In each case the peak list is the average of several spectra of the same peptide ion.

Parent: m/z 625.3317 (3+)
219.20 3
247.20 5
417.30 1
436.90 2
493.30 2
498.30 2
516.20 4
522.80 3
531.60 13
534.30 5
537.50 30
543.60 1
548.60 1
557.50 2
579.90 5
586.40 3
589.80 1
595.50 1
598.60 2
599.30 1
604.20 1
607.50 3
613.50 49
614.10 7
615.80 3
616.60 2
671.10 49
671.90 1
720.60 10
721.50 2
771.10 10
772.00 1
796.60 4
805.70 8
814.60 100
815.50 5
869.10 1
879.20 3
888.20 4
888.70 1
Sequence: VFSTVVQQLHDYVNPK
Assignment confidence: 99%
PTMs: none
Calculated monoisotopic mass: 1872.9734 Da
From protein: Ribonucleoside-diphosphate reductase large chain (cdc22, P36602)
Location: 93-108
Residues the ladder does not order: V6-K16
Ion assignments:
219.20: a2
247.20: b2
516.20: b5-H2O
534.30: b5
537.50: y14-H2O+++
671.10: y11++
720.60: y12++
771.10: y13++
814.60: y14++
888.20: y15++

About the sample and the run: Source organism: Schizosaccharomyces pombe. The technique used to fragment the peptides was CID. Fragment m/z values are accurate only to about 0.5.